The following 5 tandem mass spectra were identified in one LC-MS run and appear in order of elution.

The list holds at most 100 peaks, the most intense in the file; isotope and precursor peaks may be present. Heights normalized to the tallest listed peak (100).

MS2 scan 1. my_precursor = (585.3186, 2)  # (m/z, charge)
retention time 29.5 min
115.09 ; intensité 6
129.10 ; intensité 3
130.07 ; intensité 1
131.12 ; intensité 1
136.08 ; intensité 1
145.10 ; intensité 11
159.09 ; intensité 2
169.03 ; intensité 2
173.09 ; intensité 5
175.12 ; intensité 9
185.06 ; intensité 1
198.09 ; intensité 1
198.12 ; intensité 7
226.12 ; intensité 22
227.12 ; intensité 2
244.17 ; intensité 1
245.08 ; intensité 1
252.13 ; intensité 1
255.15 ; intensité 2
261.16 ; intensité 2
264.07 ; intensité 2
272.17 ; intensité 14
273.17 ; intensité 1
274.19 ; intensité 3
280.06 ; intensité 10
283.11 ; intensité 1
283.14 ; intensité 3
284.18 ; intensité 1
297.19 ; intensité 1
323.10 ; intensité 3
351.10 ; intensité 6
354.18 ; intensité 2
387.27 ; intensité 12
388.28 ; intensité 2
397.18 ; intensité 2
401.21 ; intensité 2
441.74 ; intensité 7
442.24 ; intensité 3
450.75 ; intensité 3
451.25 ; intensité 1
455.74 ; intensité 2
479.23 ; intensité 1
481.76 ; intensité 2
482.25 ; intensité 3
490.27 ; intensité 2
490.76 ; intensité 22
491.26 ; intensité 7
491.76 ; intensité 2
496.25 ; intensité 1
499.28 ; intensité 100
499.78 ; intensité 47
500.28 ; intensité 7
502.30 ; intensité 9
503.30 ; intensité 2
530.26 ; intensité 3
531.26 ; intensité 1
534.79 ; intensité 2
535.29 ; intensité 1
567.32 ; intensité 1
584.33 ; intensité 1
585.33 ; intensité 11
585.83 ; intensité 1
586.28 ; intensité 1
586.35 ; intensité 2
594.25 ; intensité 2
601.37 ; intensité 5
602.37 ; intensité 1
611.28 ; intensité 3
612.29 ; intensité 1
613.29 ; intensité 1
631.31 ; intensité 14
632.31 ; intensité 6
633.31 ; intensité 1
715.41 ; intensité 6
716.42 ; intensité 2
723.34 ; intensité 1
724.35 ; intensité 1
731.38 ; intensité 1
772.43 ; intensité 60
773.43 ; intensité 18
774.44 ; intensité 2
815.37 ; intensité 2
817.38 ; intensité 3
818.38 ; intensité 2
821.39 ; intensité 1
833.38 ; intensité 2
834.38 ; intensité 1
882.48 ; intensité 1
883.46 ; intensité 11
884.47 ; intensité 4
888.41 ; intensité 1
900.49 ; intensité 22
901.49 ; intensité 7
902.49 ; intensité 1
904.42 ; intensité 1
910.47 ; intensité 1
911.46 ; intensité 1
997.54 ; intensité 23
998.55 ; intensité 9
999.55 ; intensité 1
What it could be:
1. TAPQGNVDLVR | high, 99%
Calculated mass: 1168.6200 Da
Species: Homo sapiens
Peaks accounted for: 175.12 (y1), 274.19 (y2), 387.27 (y3), 502.30 (y4), 601.37 (y5), 715.41 (y6), 772.43 (y7), 900.49 (y8), 450.75 (y8++), 997.54 (y9), 499.28 (y9++), 534.79 (y10++), 173.09 (b2), 882.48 (y8-H2O), 883.46 (y8-NH3), 441.74 (y8-H2O++), 490.27 (y9-H2O++), 490.76 (y9-NH3++), 252.13 (b3-H2O), 145.10 (a2), 198.12 (PQ-CO internal), 226.12 (PQ internal), 283.14 (PQG internal), 354.18 (APQG internal), 397.18 (PQGN internal), 496.25 (PQGNV internal), 611.28 (PQGNVD internal), 227.12 (PQ internal isotope), 388.28 (y3 isotope), 442.24 (y8-H2O++ isotope), 451.25 (y8++ isotope), 491.26 (y9-NH3++ isotope), 491.76 (y9-NH3++ 2nd isotope), 499.78 (y9++ isotope), 500.28 (y9++ 2nd isotope), 503.30 (y4 isotope), 535.29 (y10++ isotope), 602.37 (y5 isotope), 773.43 (y7 isotope), 774.44 (y7 2nd isotope), 884.47 (y8-NH3 isotope), 901.49 (y8 isotope), 998.55 (y9 isotope), 999.55 (y9 2nd isotope)

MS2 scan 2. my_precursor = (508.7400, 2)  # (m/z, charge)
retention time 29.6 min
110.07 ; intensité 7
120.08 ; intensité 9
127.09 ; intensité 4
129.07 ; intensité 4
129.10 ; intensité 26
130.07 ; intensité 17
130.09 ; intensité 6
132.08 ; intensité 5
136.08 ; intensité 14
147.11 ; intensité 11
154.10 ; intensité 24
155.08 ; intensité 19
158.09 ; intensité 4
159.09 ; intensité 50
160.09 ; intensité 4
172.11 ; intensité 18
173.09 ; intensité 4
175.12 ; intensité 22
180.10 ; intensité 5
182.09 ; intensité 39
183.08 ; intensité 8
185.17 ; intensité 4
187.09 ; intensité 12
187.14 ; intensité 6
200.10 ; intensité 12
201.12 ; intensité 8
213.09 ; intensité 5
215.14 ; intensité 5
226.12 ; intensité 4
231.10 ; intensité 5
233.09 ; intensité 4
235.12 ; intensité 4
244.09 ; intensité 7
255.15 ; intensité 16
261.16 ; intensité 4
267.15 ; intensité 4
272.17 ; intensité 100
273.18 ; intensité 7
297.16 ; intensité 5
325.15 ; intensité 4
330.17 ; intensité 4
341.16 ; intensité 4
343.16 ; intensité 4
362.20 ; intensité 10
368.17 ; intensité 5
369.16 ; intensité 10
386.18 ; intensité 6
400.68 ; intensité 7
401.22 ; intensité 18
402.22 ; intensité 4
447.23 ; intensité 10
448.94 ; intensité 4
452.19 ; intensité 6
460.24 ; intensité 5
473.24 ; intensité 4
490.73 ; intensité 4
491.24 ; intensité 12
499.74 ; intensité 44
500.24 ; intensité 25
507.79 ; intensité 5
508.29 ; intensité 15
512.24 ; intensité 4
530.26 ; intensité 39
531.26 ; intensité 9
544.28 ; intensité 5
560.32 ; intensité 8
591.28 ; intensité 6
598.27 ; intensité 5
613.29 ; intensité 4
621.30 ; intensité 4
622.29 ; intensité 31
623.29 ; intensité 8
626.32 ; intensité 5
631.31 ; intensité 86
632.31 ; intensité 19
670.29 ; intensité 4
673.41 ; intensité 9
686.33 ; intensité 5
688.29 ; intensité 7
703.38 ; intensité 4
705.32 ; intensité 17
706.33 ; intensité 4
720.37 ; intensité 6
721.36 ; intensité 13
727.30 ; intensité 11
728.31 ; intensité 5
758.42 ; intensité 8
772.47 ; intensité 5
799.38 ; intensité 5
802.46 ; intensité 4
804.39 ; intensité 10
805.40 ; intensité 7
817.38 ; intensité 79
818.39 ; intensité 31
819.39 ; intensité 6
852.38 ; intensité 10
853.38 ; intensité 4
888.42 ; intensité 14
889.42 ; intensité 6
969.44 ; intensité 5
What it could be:
1. QAWTEEPR | fairly high, 90%
Calculated mass: 1015.4723 Da
Species: Homo sapiens
Peaks accounted for: 175.12 (y1), 272.17 (y2), 401.22 (y3), 530.26 (y4), 631.31 (y5), 817.38 (y6), 888.42 (y7), 200.10 (b2), 386.18 (b3), 158.09 (y1-NH3), 255.15 (y2-NH3), 512.24 (y4-H2O), 613.29 (y5-H2O), 799.38 (y6-H2O), 400.68 (y6-NH3++), 182.09 (b2-H2O), 183.08 (b2-NH3), 368.17 (b3-H2O), 369.16 (b3-NH3), 598.27 (b5-H2O), 727.30 (b6-H2O), 172.11 (a2), 499.74 (parent-H2O++), 213.09 (TE-H2O internal), 231.10 (TE internal), 159.09 (Imm-W), 160.09 (Imm-W isotope), 273.18 (y2 isotope), 402.22 (y3 isotope), 500.24 (parent-H2O++ isotope), 531.26 (y4 isotope), 632.31 (y5 isotope), 728.31 (b6-H2O isotope), 818.39 (y6 isotope), 819.39 (y6 2nd isotope), 889.42 (y7 isotope)

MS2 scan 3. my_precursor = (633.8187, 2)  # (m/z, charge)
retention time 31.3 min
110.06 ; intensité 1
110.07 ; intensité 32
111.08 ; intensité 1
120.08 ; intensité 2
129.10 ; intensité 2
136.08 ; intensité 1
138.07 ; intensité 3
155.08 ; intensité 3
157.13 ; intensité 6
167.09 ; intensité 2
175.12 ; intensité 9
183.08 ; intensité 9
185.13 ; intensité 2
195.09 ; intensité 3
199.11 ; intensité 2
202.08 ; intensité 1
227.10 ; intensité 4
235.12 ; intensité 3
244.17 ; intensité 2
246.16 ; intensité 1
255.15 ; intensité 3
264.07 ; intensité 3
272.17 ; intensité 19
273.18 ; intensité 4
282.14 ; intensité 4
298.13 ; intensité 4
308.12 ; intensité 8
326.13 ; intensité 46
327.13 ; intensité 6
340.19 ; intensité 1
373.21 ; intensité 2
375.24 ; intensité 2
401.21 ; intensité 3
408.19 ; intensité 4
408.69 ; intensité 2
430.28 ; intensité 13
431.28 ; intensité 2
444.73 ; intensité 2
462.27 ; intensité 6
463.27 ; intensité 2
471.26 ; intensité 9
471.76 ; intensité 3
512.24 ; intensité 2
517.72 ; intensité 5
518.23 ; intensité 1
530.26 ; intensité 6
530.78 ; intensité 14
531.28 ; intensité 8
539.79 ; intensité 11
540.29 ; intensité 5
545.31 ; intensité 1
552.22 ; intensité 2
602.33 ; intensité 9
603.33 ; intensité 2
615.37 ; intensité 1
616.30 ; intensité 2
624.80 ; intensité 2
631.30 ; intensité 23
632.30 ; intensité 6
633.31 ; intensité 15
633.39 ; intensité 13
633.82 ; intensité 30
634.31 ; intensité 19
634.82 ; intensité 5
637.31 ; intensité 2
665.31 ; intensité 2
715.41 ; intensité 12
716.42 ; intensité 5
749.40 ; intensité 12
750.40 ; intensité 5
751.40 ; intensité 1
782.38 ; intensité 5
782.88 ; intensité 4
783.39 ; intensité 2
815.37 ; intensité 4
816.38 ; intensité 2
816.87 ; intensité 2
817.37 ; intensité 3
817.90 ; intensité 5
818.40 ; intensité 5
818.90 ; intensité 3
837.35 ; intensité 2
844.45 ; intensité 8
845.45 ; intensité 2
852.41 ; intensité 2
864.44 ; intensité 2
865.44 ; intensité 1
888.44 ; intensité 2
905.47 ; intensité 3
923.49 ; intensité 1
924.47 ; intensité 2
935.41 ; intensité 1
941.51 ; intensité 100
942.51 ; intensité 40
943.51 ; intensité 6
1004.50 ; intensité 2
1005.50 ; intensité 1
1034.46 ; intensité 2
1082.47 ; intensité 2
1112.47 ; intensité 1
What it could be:
1. MGHPEIGDAIAR | high, 99%
Calculated mass: 1265.6187 Da
Species: Homo sapiens
Peaks accounted for: 175.12 (y1), 246.16 (y2), 430.28 (y4), 545.31 (y5), 602.33 (y6), 715.41 (y7), 844.45 (y8), 941.51 (y9), 471.26 (y9++), 539.79 (y10++), 326.13 (b3), 552.22 (b5), 665.31 (b6), 837.35 (b8), 923.49 (y9-H2O), 924.47 (y9-NH3), 530.78 (y10-H2O++), 308.12 (b3-H2O), 298.13 (a3), 637.31 (a6), 633.82 (parent++), 157.13 (AI-CO internal), 167.09 (GH-CO internal), 185.13 (AI internal), 195.09 (GH internal), 199.11 (PE-CO internal), 227.10 (PE internal), 235.12 (HP internal), 340.19 (PEI internal), 110.07 (Imm-H), 111.08 (Imm-H isotope), 327.13 (b3 isotope), 431.28 (y4 isotope), 471.76 (y9++ isotope), 531.28 (y10-H2O++ isotope), 540.29 (y10++ isotope), 603.33 (y6 isotope), 634.31 (parent++ isotope), 634.82 (parent++ 2nd isotope), 716.42 (y7 isotope), 845.45 (y8 isotope), 942.51 (y9 isotope), 943.51 (y9 2nd isotope)

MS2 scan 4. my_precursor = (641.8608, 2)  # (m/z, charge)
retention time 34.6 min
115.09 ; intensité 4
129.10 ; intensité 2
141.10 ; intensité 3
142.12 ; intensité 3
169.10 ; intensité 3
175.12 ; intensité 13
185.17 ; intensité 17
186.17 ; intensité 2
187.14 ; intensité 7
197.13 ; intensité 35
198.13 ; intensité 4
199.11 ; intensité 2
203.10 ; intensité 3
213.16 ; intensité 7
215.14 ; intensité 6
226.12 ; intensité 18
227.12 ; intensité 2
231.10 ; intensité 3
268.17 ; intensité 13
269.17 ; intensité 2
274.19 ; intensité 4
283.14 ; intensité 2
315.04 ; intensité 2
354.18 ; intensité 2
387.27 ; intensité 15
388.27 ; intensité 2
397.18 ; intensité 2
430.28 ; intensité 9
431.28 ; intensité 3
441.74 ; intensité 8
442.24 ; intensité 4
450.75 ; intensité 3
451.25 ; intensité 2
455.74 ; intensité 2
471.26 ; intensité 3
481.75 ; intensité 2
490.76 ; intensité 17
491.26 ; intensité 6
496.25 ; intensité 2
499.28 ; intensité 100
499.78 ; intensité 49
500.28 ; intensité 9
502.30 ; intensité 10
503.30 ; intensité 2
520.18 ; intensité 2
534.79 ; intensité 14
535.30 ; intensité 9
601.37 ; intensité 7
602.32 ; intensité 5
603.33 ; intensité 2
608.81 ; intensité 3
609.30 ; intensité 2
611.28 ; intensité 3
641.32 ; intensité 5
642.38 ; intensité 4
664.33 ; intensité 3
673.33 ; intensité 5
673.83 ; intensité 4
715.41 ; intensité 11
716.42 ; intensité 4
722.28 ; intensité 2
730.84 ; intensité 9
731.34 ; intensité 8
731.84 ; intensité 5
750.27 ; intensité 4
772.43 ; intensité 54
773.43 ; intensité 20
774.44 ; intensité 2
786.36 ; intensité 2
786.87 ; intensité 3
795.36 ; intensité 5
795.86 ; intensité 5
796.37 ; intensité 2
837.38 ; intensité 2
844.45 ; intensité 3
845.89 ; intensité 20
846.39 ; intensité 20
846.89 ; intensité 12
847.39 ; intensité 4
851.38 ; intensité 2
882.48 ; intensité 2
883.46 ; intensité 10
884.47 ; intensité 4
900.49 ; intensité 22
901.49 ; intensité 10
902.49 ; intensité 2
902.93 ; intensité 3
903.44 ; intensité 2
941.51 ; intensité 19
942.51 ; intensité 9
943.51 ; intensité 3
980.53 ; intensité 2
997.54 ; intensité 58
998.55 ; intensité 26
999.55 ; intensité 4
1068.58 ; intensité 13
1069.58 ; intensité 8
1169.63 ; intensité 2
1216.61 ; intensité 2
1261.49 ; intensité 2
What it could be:
1. LTAPQGNVDLVR | high, 99%
Calculated mass: 1281.7041 Da
Species: Homo sapiens
Peaks accounted for: 175.12 (y1), 274.19 (y2), 387.27 (y3), 502.30 (y4), 601.37 (y5), 715.41 (y6), 772.43 (y7), 900.49 (y8), 450.75 (y8++), 997.54 (y9), 499.28 (y9++), 1068.58 (y10), 534.79 (y10++), 1169.63 (y11), 215.14 (b2), 882.48 (y8-H2O), 883.46 (y8-NH3), 441.74 (y8-H2O++), 980.53 (y9-NH3), 490.76 (y9-NH3++), 197.13 (b2-H2O), 268.17 (b3-H2O), 187.14 (a2), 141.10 (AP-CO internal), 169.10 (AP internal), 185.17 (LV-CO internal), 198.13 (PQ-CO internal), 213.16 (LV internal), 226.12 (PQ internal), 283.14 (PQG internal), 354.18 (APQG internal), 397.18 (PQGN internal), 611.28 (PQGNVD internal), 186.17 (LV-CO internal isotope), 227.12 (PQ internal isotope), 269.17 (b3-H2O isotope), 388.27 (y3 isotope), 442.24 (y8-H2O++ isotope), 451.25 (y8++ isotope), 491.26 (y9-NH3++ isotope), 499.78 (y9++ isotope), 500.28 (y9++ 2nd isotope), 503.30 (y4 isotope), 535.30 (y10++ isotope), 716.42 (y6 isotope), 773.43 (y7 isotope), 774.44 (y7 2nd isotope), 884.47 (y8-NH3 isotope), 901.49 (y8 isotope), 998.55 (y9 isotope), 999.55 (y9 2nd isotope), 1069.58 (y10 isotope)

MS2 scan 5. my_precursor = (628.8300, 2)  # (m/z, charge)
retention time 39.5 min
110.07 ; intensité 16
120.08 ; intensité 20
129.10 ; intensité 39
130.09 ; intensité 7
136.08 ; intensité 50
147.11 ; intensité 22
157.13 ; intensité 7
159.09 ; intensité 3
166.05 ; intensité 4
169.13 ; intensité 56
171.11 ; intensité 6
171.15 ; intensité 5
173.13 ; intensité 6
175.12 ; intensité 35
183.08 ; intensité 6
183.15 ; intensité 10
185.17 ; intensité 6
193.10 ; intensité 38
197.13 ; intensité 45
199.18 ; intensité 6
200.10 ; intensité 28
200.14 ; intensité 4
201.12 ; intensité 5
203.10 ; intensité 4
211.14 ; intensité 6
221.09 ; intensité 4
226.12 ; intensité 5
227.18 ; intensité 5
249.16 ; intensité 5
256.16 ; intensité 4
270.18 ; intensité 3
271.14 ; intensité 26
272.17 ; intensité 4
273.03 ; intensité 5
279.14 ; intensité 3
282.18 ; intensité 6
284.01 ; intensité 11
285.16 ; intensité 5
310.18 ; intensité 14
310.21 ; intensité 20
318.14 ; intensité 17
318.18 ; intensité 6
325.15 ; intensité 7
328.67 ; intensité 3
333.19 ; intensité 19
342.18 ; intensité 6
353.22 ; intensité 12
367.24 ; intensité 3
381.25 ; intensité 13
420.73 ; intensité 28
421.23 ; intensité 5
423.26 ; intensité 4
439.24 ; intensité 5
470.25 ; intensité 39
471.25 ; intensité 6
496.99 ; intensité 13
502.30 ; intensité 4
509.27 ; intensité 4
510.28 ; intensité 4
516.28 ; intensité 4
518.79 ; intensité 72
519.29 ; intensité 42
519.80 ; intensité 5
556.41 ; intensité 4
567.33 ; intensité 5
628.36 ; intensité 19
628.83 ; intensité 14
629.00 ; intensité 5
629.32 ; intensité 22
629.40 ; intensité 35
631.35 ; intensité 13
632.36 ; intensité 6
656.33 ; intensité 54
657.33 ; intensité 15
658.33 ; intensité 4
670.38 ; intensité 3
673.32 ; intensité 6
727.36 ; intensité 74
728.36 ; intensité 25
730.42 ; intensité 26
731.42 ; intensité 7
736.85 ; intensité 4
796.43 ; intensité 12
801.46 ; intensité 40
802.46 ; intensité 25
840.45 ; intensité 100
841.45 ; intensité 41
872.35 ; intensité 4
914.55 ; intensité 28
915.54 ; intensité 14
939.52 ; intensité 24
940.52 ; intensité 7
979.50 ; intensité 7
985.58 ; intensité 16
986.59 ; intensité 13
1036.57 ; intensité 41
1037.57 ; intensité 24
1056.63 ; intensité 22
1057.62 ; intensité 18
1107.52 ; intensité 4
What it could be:
1. GYPVLAWHSAR | high, 99%
Calculated mass: 1255.6462 Da
Species: Homo sapiens
Peaks accounted for: 175.12 (y1), 333.19 (y3), 470.25 (y4), 656.33 (y5), 328.67 (y5++), 727.36 (y6), 840.45 (y7), 420.73 (y7++), 939.52 (y8), 1036.57 (y9), 518.79 (y9++), 221.09 (b2), 318.14 (b3), 193.10 (a2), 628.83 (parent++), 169.13 (PV-CO internal), 197.13 (PV internal), 310.21 (PVL internal), 381.25 (PVLA internal), 567.33 (PVLAW internal), 110.07 (Imm-H), 136.08 (Imm-Y), 159.09 (Imm-W), 421.23 (y7++ isotope), 471.25 (y4 isotope), 519.29 (y9++ isotope), 519.80 (y9++ 2nd isotope), 657.33 (y5 isotope), 658.33 (y5 2nd isotope), 728.36 (y6 isotope), 841.45 (y7 isotope), 940.52 (y8 isotope), 1037.57 (y9 isotope)

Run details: organism=Homo sapiens. Spectra were acquired by HCD fragmentation.